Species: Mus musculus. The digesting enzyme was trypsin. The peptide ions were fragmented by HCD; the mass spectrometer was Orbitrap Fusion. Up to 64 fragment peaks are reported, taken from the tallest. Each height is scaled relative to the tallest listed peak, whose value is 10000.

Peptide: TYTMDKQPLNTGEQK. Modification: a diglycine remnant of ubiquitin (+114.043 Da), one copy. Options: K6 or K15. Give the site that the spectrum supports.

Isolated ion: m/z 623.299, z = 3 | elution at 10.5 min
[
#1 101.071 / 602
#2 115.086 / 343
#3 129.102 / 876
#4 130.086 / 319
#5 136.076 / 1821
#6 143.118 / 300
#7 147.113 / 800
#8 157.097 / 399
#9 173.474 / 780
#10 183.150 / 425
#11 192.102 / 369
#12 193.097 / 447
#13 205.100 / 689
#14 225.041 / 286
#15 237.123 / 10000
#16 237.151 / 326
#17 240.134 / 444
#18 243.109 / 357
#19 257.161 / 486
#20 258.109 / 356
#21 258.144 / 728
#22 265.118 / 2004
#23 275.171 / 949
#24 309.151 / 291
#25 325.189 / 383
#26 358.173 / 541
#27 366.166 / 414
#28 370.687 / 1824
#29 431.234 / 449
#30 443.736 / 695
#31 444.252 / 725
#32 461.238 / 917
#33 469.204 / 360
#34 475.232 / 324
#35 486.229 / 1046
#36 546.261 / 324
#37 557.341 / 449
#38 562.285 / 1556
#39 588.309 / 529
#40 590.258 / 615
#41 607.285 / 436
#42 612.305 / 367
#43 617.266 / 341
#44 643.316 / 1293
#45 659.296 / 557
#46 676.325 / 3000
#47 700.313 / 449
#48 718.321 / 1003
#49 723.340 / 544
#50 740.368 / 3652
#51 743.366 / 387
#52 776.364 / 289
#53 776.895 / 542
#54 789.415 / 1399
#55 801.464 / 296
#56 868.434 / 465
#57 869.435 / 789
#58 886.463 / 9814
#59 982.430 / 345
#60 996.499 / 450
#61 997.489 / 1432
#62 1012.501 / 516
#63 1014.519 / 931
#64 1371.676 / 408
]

Agreement with y5+ at 562.285, y7+ at 789.415 and y8+ at 886.463 is found for K6 but not for K15. The peptide is TYTMDK[GG]QPLNTGEQK; the site is K6.

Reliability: very high, 99%
Peaks accounted for:
ion	m/z
Q immonium	101.071
y1-H2O+	129.102
y1-NH3+	130.086
Y immonium	136.076
y1+	147.113
a2+	237.123
y2-H2O+	257.161
EQ internal	258.109
y2-NH3+	258.144
b2+	265.118
y2+	275.171
PLN internal	325.189
DK[GG] internal	358.173
b3+	366.166
y8++	443.736
y4+	461.238
DK[GG]Q internal	486.229
y5+	562.285
TMDK[GG] internal	590.258
y6-NH3+	659.296
y6+	676.325
y7+	789.415
y8-NH3+	869.435
y8+	886.463
b7+	982.430
y9-H2O+	996.499
y9-NH3+	997.489
y9+	1014.519
y11+	1371.676